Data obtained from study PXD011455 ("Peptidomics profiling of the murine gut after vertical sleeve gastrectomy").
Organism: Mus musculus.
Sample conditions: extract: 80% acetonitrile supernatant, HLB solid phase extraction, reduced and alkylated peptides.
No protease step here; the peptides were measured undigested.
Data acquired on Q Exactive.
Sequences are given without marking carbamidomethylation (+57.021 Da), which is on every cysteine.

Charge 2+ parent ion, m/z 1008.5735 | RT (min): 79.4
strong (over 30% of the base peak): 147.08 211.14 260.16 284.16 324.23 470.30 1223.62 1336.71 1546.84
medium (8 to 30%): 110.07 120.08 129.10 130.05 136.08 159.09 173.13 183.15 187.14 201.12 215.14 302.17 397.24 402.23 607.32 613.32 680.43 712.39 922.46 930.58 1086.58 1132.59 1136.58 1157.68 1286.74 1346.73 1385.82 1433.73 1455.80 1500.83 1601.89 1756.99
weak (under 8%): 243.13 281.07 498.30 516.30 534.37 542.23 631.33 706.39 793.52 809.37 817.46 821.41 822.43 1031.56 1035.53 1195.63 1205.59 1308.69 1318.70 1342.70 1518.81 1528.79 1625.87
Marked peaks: y1 147.08, y2 260.16, y4 470.30, y6 680.43, y7 793.52, y8 930.58, y11 1286.74, y12 1385.82, y13 1500.83, y14 1601.89, b2 201.12, b3 302.17, b5 516.30, b6 631.33, b10 1086.58, b11 1223.62, b12 1336.71, b14 1546.84, b16 1756.99, y1-NH3 130.05, y2-NH3 243.13, b3-H2O 284.16, b4-H2O 397.24, b5-H2O 498.30, b6-H2O 613.32, b7-H2O 712.39, b11-H2O 1205.59, b12-H2O 1318.70, b15-H2O 1625.87, a2 173.13, a11 1195.63, internal LP-CO 183.15, internal LT-CO 187.14, internal LP 211.14, internal LT 215.14, internal LPL 324.23, internal PLPLL 534.37, imm. H 110.07
Possible peptides: {"SLTLTDVENLHLPLPLLQ": 0.99}
Precursor mass error: +1.1 ppm
Explained intensity: 77%
Backbone bonds with an ion: 12 of 17
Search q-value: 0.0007
Protein match: Beta-casein (CSN2, P02666)
Protein positions: 139-156
Measured neutral mass: 2015.132 Da
Order not shown by the fragments: S1-L2, E8-L10, P13-L14, P15-L16